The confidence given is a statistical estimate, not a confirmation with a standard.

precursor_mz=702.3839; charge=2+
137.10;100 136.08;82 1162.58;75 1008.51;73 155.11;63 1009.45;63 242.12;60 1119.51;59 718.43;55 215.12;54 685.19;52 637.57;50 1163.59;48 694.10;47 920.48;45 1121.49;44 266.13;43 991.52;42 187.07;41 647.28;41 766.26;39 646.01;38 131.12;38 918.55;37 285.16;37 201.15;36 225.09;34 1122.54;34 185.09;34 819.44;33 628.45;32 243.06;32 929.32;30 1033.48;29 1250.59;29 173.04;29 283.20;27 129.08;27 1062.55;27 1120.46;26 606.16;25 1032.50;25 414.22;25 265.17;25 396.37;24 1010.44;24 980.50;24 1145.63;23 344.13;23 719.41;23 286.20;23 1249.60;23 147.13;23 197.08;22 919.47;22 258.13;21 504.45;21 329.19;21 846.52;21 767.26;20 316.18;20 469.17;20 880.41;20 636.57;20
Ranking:
  IQEDNR(+10.01)LELQK(+8.01)	high, 99%
Modifications: a heavy SILAC label on R6 and a heavy SILAC label on K11; Elemental formula: C46[13C]12H100N12[15N]6O21; Matched intensity: 38%; Cleavages seen: 8 of 10; Source protein: Splicing factor Cactin (CACTIN, Q8WUQ7); Position in protein: 236-246; Organism: Homo sapiens; Precursor neutral mass: 1402.753 Da; Residues the ladder does not order: N5-R6, L7-E8
Annotated peaks: 137.10: y1-H2O, 155.11: y1, 225.09: b2-NH3, 242.12: b2, 265.17: y2-H2O, 283.20: y2, 396.37: y3, 469.17: b4-NH3, 646.01: y10^2, 766.26: b6, 767.26: b6 iso1, 918.55: y7, 919.47: y7 iso1, 980.50: a8, 1008.51: b8, 1033.48: y8, 1121.49: b9, 1122.54: b9 iso1, 1145.63: y9-NH3, 1162.58: y9, 1163.59: y9 iso1, 1249.60: b10

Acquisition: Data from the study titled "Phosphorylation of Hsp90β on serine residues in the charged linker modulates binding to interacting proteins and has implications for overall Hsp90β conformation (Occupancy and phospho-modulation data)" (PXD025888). Sample source (organism): Homo sapiens. Acquisition was done on Orbitrap Fusion. Fragments were measured at unit resolution, so match them within 0.5 m/z.